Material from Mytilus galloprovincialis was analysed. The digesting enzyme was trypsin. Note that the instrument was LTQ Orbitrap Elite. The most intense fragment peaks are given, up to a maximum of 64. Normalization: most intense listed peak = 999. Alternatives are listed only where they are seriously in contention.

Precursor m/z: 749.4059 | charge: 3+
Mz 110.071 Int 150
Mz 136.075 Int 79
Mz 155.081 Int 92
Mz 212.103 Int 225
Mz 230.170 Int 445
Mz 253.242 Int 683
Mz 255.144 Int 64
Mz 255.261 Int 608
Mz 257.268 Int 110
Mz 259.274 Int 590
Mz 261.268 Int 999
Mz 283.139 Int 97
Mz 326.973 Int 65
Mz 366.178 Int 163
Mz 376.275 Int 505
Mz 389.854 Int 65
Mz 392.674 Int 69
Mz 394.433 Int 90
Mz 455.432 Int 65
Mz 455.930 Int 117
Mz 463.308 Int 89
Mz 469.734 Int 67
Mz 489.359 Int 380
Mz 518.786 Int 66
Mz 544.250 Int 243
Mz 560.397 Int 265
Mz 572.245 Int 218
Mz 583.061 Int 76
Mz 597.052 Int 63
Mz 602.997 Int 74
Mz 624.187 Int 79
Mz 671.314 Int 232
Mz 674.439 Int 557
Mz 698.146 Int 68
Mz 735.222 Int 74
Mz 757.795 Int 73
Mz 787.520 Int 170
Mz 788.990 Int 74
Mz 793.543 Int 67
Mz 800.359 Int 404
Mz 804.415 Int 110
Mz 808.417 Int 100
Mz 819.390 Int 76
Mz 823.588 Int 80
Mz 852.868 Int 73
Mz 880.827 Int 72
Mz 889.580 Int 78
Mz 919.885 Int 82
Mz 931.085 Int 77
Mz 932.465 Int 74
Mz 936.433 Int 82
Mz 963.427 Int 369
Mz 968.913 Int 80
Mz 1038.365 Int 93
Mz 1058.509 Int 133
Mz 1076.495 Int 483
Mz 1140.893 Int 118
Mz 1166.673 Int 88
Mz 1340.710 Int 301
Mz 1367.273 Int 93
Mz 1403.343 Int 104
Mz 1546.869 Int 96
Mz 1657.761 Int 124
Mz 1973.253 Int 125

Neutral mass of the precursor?
In daltons, 2245.196, from (m/z − 1.00728) × 3.

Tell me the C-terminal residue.
K, that is, lysine.

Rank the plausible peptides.
#1 TFADHVEYIPGGATLNAIK(tmt): 99%

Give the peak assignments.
{"y4": 674.439, "y1": 376.275, "b9": 1076.495, "tag ion": 230.170, "b7": 800.359, "y2": 489.359, "b8": 963.427, "y3": 560.397, "a5": 544.250, "b6": 671.314, "int(PGG)": 212.103, "b5": 572.245, "y5": 787.520, "int(HVE)": 366.178, "imm. H": 110.071, "int(PGGA)": 283.139, "imm. Y": 136.075}

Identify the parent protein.
Adenosine kinase (MGAL_10B025993, A0A8B6EPD4), residues 78 to 96; the same sequence is also encoded elsewhere (other genes: 1).

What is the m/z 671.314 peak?
m/z 671.314: b6, the first 6 residues (TFADHV), charge 1+.